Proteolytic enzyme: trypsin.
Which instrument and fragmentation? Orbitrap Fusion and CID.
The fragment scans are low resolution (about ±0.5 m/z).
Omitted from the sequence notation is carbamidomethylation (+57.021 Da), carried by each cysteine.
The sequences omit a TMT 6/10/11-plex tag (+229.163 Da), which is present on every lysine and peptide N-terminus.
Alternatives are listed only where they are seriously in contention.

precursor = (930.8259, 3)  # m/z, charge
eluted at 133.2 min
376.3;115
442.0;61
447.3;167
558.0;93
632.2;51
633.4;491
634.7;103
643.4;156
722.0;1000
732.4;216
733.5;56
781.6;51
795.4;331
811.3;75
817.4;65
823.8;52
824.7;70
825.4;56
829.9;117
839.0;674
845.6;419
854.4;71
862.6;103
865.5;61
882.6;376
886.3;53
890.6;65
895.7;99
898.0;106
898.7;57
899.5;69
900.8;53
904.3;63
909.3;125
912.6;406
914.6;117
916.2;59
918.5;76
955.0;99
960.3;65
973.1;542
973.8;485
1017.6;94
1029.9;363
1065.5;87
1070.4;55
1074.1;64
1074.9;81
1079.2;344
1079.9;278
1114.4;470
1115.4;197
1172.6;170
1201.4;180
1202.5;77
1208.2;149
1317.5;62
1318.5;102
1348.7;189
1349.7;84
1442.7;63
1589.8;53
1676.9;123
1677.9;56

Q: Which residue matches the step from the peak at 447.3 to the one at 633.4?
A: The separation is 186.1, consistent with tryptophan (W) at residue mass 186.1.

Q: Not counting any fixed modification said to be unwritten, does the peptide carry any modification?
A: Nope.

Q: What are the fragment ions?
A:
376.3  y1+
447.3  y2+
633.4  y3+
845.6  y5+
1017.6  y7+
1114.4  y8+
558.0  y8++
1348.7  y10+
955.0  y15++
1074.9  y18++
643.4  b4+
882.6  b7+
442.0  b7++
1442.7  b12+
722.0  b12++
1589.8  b13+
795.4  b13++
1676.9  b14+
839.0  b14++
916.2  b16++
1029.9  b18++
1079.2  b19++
1172.6  b20++
1208.2  b21++
1065.5  y18-H2O++
865.5  b7-NH3+
829.9  b14-H2O++
732.4  y4+ or y11++
1115.4  y8+ iso1
1349.7  y10+ iso1
1677.9  b14+ iso1

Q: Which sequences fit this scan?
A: RSVAPAAPTSCDFSPGDLVWAK (confident)

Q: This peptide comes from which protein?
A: DNA mismatch repair protein Msh6 (MSH6, P52701), residues 78 to 99.

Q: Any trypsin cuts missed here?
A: The number of missed sites is 1: after R1.

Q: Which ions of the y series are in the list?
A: y1, y2, y3, y5, y7, y8, y10, y15 and y18.